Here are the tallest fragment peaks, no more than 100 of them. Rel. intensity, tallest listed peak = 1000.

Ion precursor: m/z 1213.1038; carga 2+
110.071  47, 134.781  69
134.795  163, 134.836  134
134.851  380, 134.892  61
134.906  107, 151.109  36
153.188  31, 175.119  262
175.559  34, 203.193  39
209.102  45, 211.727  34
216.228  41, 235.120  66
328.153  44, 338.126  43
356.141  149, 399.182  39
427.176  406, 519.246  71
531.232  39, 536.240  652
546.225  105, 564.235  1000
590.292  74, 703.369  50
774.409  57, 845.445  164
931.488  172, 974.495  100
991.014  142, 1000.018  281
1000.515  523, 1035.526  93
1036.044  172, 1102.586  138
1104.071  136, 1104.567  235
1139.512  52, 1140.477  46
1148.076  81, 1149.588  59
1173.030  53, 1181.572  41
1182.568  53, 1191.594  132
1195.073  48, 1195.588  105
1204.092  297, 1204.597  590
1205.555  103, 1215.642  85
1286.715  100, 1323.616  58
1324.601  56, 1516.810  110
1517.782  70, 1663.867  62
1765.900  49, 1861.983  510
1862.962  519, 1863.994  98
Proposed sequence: MSHAHPTFTEAIKEAALAATGDR - 99%
Calculated mass: 2424.1856 Da | Taxon: Cellulophaga lytica | Order not fixed by the main ion series: M1-S2, P6-T7, T9-E10, A11-I12, A19-D22
Peak assignments: b5 = 564.24; a5 = 536.24; precursor-NH3^2 = 1204.60; y19^2+i = 1000.52; y18 = 1861.98; b4 = 427.18; precursor-H2O^2 = 1204.09; y19^2 = 1000.02; y1 = 175.12; y21^2+i = 1104.57; y18^2 = 931.49; y9 = 845.45; b3 = 356.14; y19-H2O^2 = 991.01; y11 = 1102.59; y21^2 = 1104.07; y15 = 1516.81; b5-H2O = 546.23; y13 = 1286.72; y10 = 974.50; y20^2 = 1035.53; y6 = 590.29; y5 = 519.25; internal HP = 235.12; y16 = 1663.87; b12 = 1323.62; y8 = 774.41; b10 = 1139.51; y7 = 703.37; H immonium = 110.07; internal HA = 209.10; b3-H2O = 338.13; a4 = 399.18

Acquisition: Organisms in this study: Cellulophaga lytica and Pseudosulfitobacter pseudonitzschiae. The sample: material: cells from agar colonies; medium: RMAR agar (1.2% agar). Peptides were produced with trypsin as the protease. Fragmentation by HCD; spectra measured on Orbitrap Exploris 480.